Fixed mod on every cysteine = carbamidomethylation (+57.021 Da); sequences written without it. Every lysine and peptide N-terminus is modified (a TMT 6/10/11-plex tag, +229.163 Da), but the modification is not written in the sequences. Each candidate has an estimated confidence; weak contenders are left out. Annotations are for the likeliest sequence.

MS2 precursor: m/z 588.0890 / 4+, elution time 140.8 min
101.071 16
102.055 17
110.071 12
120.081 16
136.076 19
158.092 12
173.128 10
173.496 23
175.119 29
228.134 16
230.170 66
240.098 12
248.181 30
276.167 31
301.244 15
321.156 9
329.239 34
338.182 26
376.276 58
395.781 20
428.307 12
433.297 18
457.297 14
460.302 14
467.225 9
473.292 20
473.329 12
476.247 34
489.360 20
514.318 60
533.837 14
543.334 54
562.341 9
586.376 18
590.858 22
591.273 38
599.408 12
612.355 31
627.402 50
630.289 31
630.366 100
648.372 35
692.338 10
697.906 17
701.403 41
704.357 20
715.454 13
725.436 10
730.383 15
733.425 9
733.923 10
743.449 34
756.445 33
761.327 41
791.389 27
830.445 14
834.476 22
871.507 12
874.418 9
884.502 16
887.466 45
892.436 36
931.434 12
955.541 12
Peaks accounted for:
376.276  y1 +K
395.781  y3++ +GK
460.302  y4++ +E
533.837  y5++ +F
590.858  y6++ +N
648.372  y7++ +D
697.906  y8++ +V
733.425  y9++ +A
329.239  b1 +V
457.297  b2 +Q
514.318  b3 +G
627.402  b4 +L
756.445  b5 +E
884.502  b6 +Q
955.541  b7 +A
301.244  a1
599.408  a4
101.071  imm(Q)
102.055  imm(E)
120.081  imm(F)
230.170  whole tag
733.923  y9++ 13C
Top candidate: VQGLEQAVDNFEGKK (confidence 0.98)
Modifications: only the fixed ones
Explained intensity: 36%
Bond coverage: 13 of 14
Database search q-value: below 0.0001
Measured neutral mass: 2348.327 Da
Order not shown by the fragments: G13-K14
Apparently also in the isolation window: VSGLDEGLMYEYR/3 at m/z 587.63, with y1 175.119, y2 338.182, y3 467.225, b3 473.292, b4 586.376, y4 630.289, b5 701.403, y5 761.327, b6 830.445, y6 874.418, b7 887.466, y7 931.434

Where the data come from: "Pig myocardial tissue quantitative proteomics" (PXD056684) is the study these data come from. organism=Sus scrofa domesticus. Recorded for this sample: strain: Large White; material: myocardial tissue. Protease: trypsin. The instrument in this experiment was Orbitrap Fusion; ions were fragmented by HCD.